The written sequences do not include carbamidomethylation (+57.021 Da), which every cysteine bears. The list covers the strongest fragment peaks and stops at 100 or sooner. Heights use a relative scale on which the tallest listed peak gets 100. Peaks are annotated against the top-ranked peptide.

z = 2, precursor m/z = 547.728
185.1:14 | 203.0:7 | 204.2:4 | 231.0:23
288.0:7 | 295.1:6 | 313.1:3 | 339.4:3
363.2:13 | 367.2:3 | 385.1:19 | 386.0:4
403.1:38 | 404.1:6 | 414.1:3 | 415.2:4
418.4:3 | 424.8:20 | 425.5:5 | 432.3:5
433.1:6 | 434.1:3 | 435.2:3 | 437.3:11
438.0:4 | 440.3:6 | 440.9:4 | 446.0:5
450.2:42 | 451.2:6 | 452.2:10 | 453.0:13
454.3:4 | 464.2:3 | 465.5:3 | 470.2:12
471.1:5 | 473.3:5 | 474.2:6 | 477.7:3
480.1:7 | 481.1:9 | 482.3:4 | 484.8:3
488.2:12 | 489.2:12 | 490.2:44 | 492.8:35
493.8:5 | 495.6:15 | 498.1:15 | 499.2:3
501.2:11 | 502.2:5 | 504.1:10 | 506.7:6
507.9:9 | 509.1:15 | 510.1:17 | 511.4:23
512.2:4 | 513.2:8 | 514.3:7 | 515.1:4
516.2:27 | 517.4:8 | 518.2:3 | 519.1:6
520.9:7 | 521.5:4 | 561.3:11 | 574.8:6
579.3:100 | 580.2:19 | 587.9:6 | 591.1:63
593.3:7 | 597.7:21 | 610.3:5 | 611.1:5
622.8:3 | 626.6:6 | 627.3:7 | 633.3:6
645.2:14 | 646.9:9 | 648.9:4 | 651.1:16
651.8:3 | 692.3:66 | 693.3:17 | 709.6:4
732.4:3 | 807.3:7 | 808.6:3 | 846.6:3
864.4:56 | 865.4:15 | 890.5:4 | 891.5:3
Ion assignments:
203.0,a2
231.0,b2
288.0,b3
363.2,y3
385.1,b4-H2O
386.0,b4-H2O isotope
403.1,b4
404.1,b4 isotope
450.2,y4
451.2,y4 isotope
488.2,a5
490.2,y9^2
498.1,b5-H2O
499.2,b5-H2O isotope
516.2,b5
517.4,b5 isotope
579.3,y5
580.2,y5 isotope
627.3,b6-H2O
645.2,b6
692.3,y6
693.3,y6 isotope
807.3,y7
864.4,y8
865.4,y8 isotope
Leading candidate: DDGDIESSEK
Confidence: firm, 99%
Close rivals: none
Modified residues: none; Bond coverage: 7 of 9; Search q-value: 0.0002; Taxon: Schizosaccharomyces pombe; Neutral mass: 1093.441 Da; Order not fixed by the main ion series: S8-K10

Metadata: The sample is from Schizosaccharomyces pombe OY26. Protease for the digest: Asp-N. Note that the data were acquired on LTQ Orbitrap Elite with CID fragmentation. Expect fragment mass errors of up to 0.5 m/z.